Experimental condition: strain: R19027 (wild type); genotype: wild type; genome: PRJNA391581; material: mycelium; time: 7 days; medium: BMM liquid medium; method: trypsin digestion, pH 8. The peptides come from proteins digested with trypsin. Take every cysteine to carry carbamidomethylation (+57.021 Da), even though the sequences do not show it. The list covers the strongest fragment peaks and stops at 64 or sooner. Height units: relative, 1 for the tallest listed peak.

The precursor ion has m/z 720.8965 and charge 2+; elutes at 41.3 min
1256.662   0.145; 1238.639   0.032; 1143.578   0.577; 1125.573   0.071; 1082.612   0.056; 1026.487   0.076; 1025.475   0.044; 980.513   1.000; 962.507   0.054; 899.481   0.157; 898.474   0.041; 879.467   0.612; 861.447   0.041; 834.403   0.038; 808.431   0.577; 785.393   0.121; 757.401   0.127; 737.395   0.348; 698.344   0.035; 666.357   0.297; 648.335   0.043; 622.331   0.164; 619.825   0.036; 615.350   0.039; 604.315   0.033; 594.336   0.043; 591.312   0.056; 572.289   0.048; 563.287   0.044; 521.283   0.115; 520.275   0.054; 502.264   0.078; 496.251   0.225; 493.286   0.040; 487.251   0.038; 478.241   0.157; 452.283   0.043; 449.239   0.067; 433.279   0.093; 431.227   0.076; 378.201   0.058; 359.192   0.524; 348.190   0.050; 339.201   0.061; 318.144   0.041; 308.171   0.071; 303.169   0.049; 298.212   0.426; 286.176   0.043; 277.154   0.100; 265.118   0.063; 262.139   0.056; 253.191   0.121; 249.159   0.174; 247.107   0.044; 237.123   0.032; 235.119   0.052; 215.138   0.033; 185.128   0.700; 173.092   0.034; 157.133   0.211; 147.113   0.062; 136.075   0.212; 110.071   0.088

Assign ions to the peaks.
147.113 = y1 +K; 262.139 = y2 +D; 359.192 = y3 +P; 496.251 = y4 +H; 666.357 = y6 +GI; 737.395 = y7 +A; 808.431 = y8 +A; 879.467 = y9 +A; 980.513 = y10 +T; 1143.578 = y11 +Y; 572.289 = y11++; 1256.662 = y12 +L; 185.128 = b2 +LA; 298.212 = b3 +L; 478.241 = y4-H2O; 431.227 = y9-H2O++; 962.507 = y10-H2O; 1125.573 = y11-H2O; 563.287 = y11-H2O++; 619.825 = y12-H2O++; 615.350 = b6-H2O; 157.133 = a2; 173.092 = int(TA); 235.119 = int(HP); 237.123 = int(YT-CO); 247.107 = int(YT-H2O); 249.159 = int(LY-CO); 265.118 = int(YT); 277.154 = int(LY); 308.171 = int(GIH); 348.190 = int(ALY); 378.201 = int(LYT); 449.239 = int(ALYT); 110.071 = Imm-H; 136.075 = Imm-Y

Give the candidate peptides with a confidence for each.
1) LALYTAAAGIHPDK (almost certain)